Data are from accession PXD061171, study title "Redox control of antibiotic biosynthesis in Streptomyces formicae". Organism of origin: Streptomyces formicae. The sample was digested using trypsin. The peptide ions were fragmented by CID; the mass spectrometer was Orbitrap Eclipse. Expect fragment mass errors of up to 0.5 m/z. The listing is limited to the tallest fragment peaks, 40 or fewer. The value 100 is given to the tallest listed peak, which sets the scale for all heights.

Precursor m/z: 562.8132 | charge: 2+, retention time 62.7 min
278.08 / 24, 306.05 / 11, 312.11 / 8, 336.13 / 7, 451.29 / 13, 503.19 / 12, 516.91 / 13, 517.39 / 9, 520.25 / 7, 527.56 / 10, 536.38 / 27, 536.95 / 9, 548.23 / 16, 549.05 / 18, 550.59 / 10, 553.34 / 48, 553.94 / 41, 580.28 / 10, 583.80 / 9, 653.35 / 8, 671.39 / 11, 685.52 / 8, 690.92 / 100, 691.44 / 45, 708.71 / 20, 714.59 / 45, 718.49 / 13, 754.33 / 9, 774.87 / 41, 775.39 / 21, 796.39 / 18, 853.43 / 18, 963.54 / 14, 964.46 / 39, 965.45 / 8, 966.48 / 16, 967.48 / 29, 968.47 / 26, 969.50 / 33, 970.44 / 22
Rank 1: [+304.2071]-FC[+57.0215]ALGPR
How sure: 0.90
PTMs: a TMTpro tag on the N-terminus and carbamidomethylation on C2
Explained intensity: 11%
Bonds covered: 2 of 6
Precursor neutral mass: 1123.612 Da
Stretches of unproven order: F1-L4, P6-R7
Peak annotations: 312.11 (y3-NH3) | 553.34 (p-H2O^2) | 796.39 (b4) | 853.43 (b5)